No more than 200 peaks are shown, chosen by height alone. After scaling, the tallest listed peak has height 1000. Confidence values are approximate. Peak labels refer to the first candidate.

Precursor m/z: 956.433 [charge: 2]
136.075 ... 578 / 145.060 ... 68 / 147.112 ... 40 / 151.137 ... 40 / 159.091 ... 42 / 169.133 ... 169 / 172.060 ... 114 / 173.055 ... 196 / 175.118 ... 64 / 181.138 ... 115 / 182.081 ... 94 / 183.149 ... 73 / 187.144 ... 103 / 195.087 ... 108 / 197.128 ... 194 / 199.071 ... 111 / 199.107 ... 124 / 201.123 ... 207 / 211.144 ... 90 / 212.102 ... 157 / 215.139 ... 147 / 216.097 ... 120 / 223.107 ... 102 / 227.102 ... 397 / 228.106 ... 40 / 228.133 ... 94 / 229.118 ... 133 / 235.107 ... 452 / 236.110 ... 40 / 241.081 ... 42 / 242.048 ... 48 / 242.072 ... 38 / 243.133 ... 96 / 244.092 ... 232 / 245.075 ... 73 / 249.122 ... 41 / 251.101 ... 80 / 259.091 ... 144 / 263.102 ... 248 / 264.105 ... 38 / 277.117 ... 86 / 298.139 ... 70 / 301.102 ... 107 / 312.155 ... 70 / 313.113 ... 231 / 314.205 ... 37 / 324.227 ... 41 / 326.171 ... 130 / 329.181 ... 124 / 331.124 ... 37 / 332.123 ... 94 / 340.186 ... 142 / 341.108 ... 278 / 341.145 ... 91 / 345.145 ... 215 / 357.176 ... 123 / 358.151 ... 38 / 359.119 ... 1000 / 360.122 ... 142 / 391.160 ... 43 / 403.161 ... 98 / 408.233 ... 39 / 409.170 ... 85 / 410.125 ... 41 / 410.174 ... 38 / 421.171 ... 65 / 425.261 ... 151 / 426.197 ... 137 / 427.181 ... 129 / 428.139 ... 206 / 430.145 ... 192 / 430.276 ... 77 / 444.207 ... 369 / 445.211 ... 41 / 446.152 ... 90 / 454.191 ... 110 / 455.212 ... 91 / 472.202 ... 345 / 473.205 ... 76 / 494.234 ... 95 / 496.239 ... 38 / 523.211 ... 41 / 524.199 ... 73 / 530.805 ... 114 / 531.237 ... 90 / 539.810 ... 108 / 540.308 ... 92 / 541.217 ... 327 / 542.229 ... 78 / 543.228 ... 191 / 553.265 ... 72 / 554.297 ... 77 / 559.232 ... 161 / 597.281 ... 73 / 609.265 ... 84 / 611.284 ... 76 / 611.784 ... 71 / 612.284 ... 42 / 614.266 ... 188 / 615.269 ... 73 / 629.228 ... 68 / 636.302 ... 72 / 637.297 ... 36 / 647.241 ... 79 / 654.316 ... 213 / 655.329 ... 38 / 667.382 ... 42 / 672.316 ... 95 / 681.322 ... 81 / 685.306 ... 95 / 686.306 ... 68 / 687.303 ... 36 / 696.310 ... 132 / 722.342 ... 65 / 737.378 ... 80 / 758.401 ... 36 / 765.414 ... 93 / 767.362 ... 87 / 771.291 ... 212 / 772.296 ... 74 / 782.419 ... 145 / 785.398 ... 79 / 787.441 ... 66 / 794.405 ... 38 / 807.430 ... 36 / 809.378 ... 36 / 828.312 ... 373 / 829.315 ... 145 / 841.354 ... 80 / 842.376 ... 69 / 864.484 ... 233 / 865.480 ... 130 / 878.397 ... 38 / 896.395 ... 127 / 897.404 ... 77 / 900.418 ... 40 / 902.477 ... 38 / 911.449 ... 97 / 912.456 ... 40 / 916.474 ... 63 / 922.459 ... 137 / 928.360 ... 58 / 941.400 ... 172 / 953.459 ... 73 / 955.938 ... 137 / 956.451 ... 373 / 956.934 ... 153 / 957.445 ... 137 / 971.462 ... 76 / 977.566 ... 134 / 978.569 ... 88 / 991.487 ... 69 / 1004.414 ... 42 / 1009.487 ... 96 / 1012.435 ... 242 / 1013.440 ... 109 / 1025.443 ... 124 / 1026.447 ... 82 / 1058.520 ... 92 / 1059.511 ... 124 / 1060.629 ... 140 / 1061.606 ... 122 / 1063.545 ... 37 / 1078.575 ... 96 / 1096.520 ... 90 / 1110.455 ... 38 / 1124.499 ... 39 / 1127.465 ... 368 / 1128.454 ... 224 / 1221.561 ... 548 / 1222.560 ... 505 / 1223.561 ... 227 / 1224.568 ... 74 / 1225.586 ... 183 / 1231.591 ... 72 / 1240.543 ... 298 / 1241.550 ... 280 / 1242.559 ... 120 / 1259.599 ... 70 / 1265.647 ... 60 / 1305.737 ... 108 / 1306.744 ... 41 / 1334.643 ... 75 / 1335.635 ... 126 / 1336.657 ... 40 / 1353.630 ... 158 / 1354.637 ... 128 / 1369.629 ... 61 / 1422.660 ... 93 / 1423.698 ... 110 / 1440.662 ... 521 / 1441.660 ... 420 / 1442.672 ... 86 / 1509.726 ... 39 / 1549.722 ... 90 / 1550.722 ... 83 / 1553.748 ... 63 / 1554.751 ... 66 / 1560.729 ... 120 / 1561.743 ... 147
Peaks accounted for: y1+ = 182.081, y2+ = 345.145, y6+ = 771.291, y7+ = 828.312, y8+ = 941.400, y9+ = 1012.435, y10+ = 1127.465, y11+ = 1240.543, y12+ = 1353.630, y13+ = 1440.662, y14+ = 1553.748, b2+ = 173.055, b3+ = 244.092, b4+ = 359.119, b5+ = 472.202, b6+ = 559.232, b7+ = 672.316, b8+ = 785.398, b9+ = 900.418, b10+ = 971.462, y13-H2O+ = 1422.660, b4-H2O+ = 341.108, b5-H2O+ = 454.191, b10-H2O+ = 953.459, b16-H2O+ = 1549.722, a2+ = 145.060, a3+ = 216.097, a4+ = 331.124, a5+ = 444.207, a6+ = 531.237, int ISL = 314.205, int GADI = 357.176, immonium Y = 136.075, b4+ 13C = 360.122, a5+ 13C = 445.211, b5+ 13C = 473.205, y6+ 13C = 772.296, y7+ 13C = 829.315, y9+ 13C = 1013.440, y11+ 13C = 1241.550, y11+ 13C2 = 1242.559, y12+ 13C = 1354.637, y13+ 13C = 1441.660, y13+ 13C2 = 1442.672, b16-H2O+ 13C = 1550.722, y14+ 13C = 1554.751
Likeliest peptide: N(+0.98)GADISLLDALGHDSSYY
Est. probability: 99%
Molecular formula: C83H122N20O32
Backbone bonds with an ion: 13 of 17
Source protein: Uveal autoantigen with coiled-coil domains and ankyrin repeats (UACA, Q9BZF9)
Protein positions: 222-239
Taxon: Homo sapiens
Neutral mass: 1910.851 Da

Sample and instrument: The sample was sourced from Homo sapiens. Sample details: strain: HCA2-hTert; material: primary fibroblasts; genotype: ATG5 knockout; treatment: heavy SILAC labeling (13C6 Arg, 13C6 Lys); time: 4 days of labeling; medium: SILAC MEM with 15% dialyzed FBS; setting: confluent quiescent culture; fraction: 3. The fragments were produced by HCD.